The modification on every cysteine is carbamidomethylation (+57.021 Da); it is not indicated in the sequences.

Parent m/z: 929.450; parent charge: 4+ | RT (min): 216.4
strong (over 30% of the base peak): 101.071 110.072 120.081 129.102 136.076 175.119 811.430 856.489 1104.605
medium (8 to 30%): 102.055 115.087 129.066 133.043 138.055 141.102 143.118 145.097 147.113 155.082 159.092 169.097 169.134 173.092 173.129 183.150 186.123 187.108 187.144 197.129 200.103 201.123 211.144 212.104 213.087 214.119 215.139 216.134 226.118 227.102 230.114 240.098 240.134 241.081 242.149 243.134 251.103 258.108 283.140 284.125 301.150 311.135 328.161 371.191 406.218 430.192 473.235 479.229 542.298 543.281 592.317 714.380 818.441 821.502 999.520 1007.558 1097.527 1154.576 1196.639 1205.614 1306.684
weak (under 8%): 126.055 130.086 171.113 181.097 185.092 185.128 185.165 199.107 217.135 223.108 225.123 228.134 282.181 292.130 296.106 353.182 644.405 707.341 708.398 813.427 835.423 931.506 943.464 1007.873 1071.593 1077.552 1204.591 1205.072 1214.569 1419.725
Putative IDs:
* TAQEIVNVCYQTLTEYDEHLTQLEKDICTAK picked at isotope +1 (0.90)
Formula: C159H253N41O57S2
Calculated mass: 3712.7600 Da
Intensity explained: 36%
Protein's organism: Homo sapiens
Order taken from the database: T1-A2, V6-Q11, T12-L13, T14-H19, L23-E24, C28-A30
Fragment ions:
- 129.102: y(1)-H2O
- 136.076: imm Y
- 101.071: imm Q
- 110.072: imm H
- 145.097: a(2)
- 430.192: b(4)
- 201.123: y(2)-NH3
- 102.055: imm E
- 301.150: b(3)
- 173.092: b(2)
- 133.043: imm C(cam)
- 1205.614: y(10)
- 543.281: b(5)
- 592.317: y(5)
- 371.191: internal QEI
- 1097.527: y(18)^2
- 155.082: b(2)-H2O
- 147.113: y(1)
- 1306.684: y(11)
- 283.140: b(3)-H2O
- 479.229: y(4)
- 284.125: b(3)-NH3
- 835.423: y(7)
- 1077.552: y(9)
- 130.086: y(1)-NH3
- 353.182: internal QEI-H2O
- 1419.725: y(12)
- 707.341: y(6)
- 1204.591: y(20)^2

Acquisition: The specimen is from Homo sapiens. Experimental condition: material: peripheral blood mononuclear cells; treatment: inflammatory stimulation; extract: nuclear proteins; method: Q Exactive LC-MS/MS. Proteolysis: trypsin. Note that fragmentation was by HCD.